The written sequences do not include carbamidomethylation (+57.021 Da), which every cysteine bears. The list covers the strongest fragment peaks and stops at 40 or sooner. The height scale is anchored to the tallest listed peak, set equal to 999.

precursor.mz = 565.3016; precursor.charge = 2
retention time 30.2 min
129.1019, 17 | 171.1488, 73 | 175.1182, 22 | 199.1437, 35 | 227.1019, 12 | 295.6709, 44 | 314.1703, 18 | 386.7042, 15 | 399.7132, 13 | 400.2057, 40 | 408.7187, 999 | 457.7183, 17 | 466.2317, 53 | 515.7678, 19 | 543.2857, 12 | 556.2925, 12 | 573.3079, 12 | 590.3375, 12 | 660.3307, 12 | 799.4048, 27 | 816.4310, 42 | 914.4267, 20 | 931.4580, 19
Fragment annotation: 175.12 [y1 +R]; 590.34 [y5]; 295.67 [y5^2]; 816.43 [y7 +PE]; 408.72 [y7^2]; 931.46 [y8 +D]; 466.23 [y8^2]; 515.77 [y9^2 +V]; 199.14 [b2 +VV]; 314.17 [b3 +D]; 573.31 [y5-NH3]; 799.40 [y7-NH3]; 399.71 [y7-H2O^2]; 400.21 [y7-NH3^2]; 914.43 [y8-NH3]; 457.72 [y8-NH3^2]; 171.15 [a2]; 556.29 [parent-H2O^2]; 227.10 [int PE]
ID: VVDPETGRTR
Match probability: 99%
Modified residues: none
Calculated monoisotopic mass: 1128.5887 Da
Bonds covered: 5 of 9
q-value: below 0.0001
Measured neutral mass: 1128.589 Da
Stretches of unproven order: P4-E5, T6-T9

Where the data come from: Organisms in this study: Homo sapiens and Mus musculus. Digestion of the proteins employed trypsin. What were the spectra measured on? Q Exactive.